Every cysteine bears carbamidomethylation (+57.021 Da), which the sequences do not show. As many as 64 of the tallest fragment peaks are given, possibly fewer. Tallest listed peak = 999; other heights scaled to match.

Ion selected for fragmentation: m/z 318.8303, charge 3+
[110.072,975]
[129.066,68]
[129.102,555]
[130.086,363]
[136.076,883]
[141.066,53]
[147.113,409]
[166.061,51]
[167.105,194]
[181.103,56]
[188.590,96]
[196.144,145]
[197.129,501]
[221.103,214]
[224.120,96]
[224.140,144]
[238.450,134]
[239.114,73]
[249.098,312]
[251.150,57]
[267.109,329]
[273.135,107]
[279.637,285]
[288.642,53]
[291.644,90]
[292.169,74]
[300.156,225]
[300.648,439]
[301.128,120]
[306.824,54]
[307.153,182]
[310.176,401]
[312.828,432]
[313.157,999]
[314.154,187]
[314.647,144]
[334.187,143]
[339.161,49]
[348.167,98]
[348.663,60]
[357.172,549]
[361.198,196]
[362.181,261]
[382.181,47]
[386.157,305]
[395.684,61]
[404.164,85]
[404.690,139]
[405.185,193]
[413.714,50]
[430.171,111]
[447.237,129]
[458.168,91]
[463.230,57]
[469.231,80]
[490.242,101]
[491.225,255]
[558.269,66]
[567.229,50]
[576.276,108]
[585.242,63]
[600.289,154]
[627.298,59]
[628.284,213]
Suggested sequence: QLHEHYK
P(correct): 99%
Modifications: none
Molecular formula: C43H63N13O12
Monoisotopic mass: 953.4719 Da
Mass error: -3.0 ppm
Intensity explained: 72%
Protein's organism: Homo sapiens
Precursor neutral mass: 953.469 Da
Residues the ladder does not order: none
Annotated peaks: 313.16: precursor-NH3+++ | 110.07: Imm-H | 136.08: Imm-Y | 129.10: y1-H2O | 357.17: y5++ | 312.83: precursor-H2O+++ | 147.11: y1 | 310.18: y2 | 130.09: y1-NH3 | 267.11: int. HE | 249.10: int. HE-H2O | 279.64: y4-H2O++ | 362.18: b3-NH3 | 491.23: b4-NH3 | 628.28: b5-NH3 | 361.20: b3-H2O | 314.15: b5-H2O++ | 224.14: b2-H2O | 314.65: b5-NH3++ | 404.69: b6++ | 238.45: y5+++ | 447.24: y3 | 301.13: int. HY | 430.17: int. EHY | 576.28: y4 | 273.14: int. HY-CO | 490.24: b4-H2O | 348.17: y5-H2O++ | 224.12: y3++ | 239.11: int. HE-CO | 558.27: y4-H2O | 395.68: b6-H2O++ | 627.30: b5-H2O | 251.15: int. LH | 181.10: b3-H2O++ | 288.64: y4++ | 413.71: y6++ | 567.23: int. HEHY

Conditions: The sample is from Homo sapiens. Fragment ions were generated by HCD.